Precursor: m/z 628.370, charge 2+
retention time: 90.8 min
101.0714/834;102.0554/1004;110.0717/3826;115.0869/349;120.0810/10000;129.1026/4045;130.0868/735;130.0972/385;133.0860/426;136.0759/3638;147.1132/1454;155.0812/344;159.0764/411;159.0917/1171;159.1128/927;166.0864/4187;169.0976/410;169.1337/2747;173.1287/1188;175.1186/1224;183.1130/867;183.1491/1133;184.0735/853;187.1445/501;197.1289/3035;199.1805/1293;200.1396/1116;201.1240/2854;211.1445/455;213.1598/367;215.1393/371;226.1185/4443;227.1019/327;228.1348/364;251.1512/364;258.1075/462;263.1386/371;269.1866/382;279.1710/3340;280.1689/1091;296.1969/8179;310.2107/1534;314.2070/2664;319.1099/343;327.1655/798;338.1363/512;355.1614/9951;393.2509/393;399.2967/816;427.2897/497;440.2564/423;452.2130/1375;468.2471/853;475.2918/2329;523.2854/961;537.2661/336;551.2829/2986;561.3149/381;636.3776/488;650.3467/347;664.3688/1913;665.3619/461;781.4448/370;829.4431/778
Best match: ISIIPQEPVLF - 99%
Mods: none
Elemental formula: C61H98N12O16
Cleavages seen: 6 of 10
Precursor neutral mass: 1254.725 Da
Cleavage: one end was not made by the enzyme
Ion assignments:
101.0714/834 <imm Q>;102.0554/1004 <imm E>;110.0717/3826 <?>;115.0869/349 <?>;120.0810/10000 <imm F>;129.1026/4045 <?>;130.0868/735 <?>;130.0972/385 <?>;133.0860/426 <?>;136.0759/3638 <?>;147.1132/1454 <?>;155.0812/344 <?>;159.0764/411 <?>;159.0917/1171 <?>;159.1128/927 <?>;166.0864/4187 <y1>;169.0976/410 <?>;169.1337/2747 <?>;173.1287/1188 <a2>;175.1186/1224 <?>;183.1130/867 <b2-18>;183.1491/1133 <?>;184.0735/853 <?>;187.1445/501 <?>;197.1289/3035 <?>;199.1805/1293 <?>;200.1396/1116 <?>;201.1240/2854 <b2>;211.1445/455 <?>;213.1598/367 <?>;215.1393/371 <?>;226.1185/4443 <?>;227.1019/327 <?>;228.1348/364 <?>;251.1512/364 <?>;258.1075/462 <?>;263.1386/371 <?>;269.1866/382 <?>;279.1710/3340 <y2>;280.1689/1091 <?>;296.1969/8179 <b3-18>;310.2107/1534 <int PVL>;314.2070/2664 <b3>;319.1099/343 <?>;327.1655/798 <?>;338.1363/512 <?>;355.1614/9951 <int PQE>;393.2509/393 <?>;399.2967/816 <a4>;427.2897/497 <b4>;440.2564/423 <?>;452.2130/1375 <int PQEP>;468.2471/853 <int IPQE>;475.2918/2329 <y4>;523.2854/961 <?>;537.2661/336 <?>;551.2829/2986 <int PQEPV>;561.3149/381 <?>;636.3776/488 <?>;650.3467/347 <?>;664.3688/1913 <int PQEPVL>;665.3619/461 <?>;781.4448/370 <b7>;829.4431/778 <y7>

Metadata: Taxon: Drosophila melanogaster. Digestion: trypsin. Acquisition: HCD on Q Exactive.